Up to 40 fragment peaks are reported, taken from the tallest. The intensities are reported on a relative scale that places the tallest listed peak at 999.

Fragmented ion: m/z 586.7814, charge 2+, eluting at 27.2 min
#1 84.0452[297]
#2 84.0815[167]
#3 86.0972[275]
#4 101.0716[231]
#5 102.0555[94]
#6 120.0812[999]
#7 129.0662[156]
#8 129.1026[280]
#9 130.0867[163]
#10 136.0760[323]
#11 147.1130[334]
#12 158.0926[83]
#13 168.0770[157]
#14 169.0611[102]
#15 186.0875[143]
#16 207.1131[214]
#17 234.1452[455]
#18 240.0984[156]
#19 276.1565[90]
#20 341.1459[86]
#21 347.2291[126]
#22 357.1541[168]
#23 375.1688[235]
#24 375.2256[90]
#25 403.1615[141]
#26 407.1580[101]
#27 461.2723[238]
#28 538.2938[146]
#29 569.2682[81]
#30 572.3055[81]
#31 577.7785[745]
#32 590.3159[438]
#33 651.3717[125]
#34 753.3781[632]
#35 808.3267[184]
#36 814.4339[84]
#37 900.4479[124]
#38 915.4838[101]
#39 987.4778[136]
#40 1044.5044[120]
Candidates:
  QGSFYENLSK (almost certain, 99%)
Modifications: none; Theoretical neutral mass: 1171.5510 Da; Share of listed intensity explained: 81%; Bonds covered: 9 of 9; Protein's organism: Photorhabdus laumondii; Order not shown by the fragments: none
Ions assigned: 84.0452 is immonium E-H2O; 84.0815 is immonium K-NH3; 86.0972 is immonium L/I; 101.0716 is a1; 102.0555 is immonium E; 120.0812 is immonium F; 129.1026 is y1-H2O; 130.0867 is y1-NH3; 136.0760 is immonium Y; 147.1130 is y1; 158.0926 is a2; 168.0770 is b2-H2O; 169.0611 is b2-NH3; 186.0875 is b2; 234.1452 is y2; 347.2291 is y3; 403.1615 is b4-NH3; 407.1580 is YEN internal; 461.2723 is y4; 572.3055 is y5-H2O; 577.7785 is precursor-H2O++; 590.3159 is y5; 753.3781 is y6; 808.3267 is b7-H2O; 900.4479 is y7; 987.4778 is y8; 1044.5044 is y9

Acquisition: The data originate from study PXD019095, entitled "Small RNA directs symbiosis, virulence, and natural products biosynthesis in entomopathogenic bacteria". Organism: Photorhabdus laumondii. Cleaved with trypsin. Instrument for these spectra: Q Exactive.